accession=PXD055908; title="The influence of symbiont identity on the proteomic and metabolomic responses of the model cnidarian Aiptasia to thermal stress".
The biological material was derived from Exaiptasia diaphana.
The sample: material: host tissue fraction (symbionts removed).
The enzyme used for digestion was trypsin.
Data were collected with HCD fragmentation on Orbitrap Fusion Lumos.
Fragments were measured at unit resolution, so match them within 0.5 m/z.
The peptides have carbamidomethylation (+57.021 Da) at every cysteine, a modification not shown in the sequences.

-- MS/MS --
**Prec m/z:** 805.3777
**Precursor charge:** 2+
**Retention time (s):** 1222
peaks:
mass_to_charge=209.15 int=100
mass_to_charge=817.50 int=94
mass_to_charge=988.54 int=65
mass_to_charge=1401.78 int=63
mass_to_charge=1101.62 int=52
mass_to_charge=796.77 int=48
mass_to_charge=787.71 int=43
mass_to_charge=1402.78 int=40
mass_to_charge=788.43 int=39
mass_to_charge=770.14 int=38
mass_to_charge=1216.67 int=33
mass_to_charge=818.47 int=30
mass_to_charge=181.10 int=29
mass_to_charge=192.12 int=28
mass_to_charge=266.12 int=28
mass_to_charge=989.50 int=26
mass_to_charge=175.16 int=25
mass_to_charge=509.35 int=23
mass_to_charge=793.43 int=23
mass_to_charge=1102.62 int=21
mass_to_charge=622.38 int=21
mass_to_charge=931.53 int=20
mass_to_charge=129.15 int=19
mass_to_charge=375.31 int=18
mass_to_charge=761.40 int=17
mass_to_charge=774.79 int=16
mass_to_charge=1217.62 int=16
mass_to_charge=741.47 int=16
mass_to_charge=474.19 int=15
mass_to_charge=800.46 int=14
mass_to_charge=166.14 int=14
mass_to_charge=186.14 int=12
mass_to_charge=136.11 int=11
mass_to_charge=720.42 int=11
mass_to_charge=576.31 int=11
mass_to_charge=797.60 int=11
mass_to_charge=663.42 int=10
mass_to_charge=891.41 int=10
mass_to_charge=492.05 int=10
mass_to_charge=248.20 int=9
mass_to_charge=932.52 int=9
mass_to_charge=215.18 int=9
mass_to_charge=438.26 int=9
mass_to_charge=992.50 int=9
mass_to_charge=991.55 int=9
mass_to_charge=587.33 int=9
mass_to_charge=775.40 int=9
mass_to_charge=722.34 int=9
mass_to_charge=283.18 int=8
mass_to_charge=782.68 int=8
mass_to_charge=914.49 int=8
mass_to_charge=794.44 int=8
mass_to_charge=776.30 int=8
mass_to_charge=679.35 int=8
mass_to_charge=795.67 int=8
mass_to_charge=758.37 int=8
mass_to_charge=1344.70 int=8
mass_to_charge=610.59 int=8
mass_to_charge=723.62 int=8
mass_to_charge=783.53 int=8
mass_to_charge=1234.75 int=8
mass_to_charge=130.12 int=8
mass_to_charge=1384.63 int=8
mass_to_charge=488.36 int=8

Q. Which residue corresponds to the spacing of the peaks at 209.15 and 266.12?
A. The separation is 56.97, consistent with glycine (G) at residue mass 57.02.

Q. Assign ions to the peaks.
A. 175.16 (y1), 576.31 (y4), 663.42 (y5), 720.42 (y6), 817.50 (y7), 931.53 (y8), 988.54 (y9), 1101.62 (y10), 1216.67 (y11), 1344.70 (y12), 1401.78 (y13), 770.14 (y14^2), 209.15 (b2), 266.12 (b3), 509.35 (b5), 622.38 (b6), 679.35 (b7), 793.43 (b8), 800.46 (y7-NH3), 914.49 (y8-NH3), 1384.63 (y13-NH3), 248.20 (b3-H2O), 775.40 (b8-H2O), 181.10 (a2), 796.77 (precursor-H2O^2), 794.44 (b8 iso1), 818.47 (y7 iso1), 932.52 (y8 iso1), 989.50 (y9 iso1), 1102.62 (y10 iso1), 1217.62 (y11 iso1), 1402.78 (y13 iso1)

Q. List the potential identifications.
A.
1. AHGQDLGNPGSCLQR	confident, 99%

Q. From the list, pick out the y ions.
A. y1, y4, y5, y6, y7, y8, y9, y10, y11, y12, y13 and y14.

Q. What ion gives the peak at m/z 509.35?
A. The peak at m/z 509.35 comes from b5, that is, the first 5 residues (AHGQD), charge 1+.

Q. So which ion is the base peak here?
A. What appears at m/z 209.15 is b2, namely the first 2 residues (AH), charge 1+.

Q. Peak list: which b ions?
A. b2, b3, b5, b6, b7 and b8.